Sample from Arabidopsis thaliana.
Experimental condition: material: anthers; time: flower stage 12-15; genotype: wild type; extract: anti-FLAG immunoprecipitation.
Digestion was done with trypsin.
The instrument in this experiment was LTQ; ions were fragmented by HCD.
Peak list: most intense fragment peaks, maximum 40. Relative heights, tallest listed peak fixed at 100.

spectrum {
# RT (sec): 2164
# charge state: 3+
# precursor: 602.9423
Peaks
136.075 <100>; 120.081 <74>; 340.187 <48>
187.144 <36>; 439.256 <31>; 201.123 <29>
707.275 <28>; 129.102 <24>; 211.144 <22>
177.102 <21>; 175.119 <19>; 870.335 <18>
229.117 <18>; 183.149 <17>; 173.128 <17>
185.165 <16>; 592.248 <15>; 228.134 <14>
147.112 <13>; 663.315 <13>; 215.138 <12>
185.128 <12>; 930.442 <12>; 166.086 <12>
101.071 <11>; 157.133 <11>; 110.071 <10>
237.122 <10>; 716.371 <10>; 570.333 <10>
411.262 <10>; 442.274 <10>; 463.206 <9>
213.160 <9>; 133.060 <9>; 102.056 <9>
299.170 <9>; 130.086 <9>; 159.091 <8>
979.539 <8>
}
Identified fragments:
- y1, 175.119
- y3, 463.206
- y4, 592.248
- y5, 707.275
- y6, 870.335
- a1, 101.071
- immonium E, 102.056
- immonium F, 120.081
- immonium Y, 136.075
Suggested sequence: QLTQVYGFYDEC[Carbamidomethyl]QR - 90%
Formula: C79H115N21O26S | Calculated monoisotopic mass: 1805.8043 Da | Mass error: +0.4 ppm | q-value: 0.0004 | Neutral mass: 1805.805 Da | Order not fixed by the main ion series: Q1-F8, C12-Q13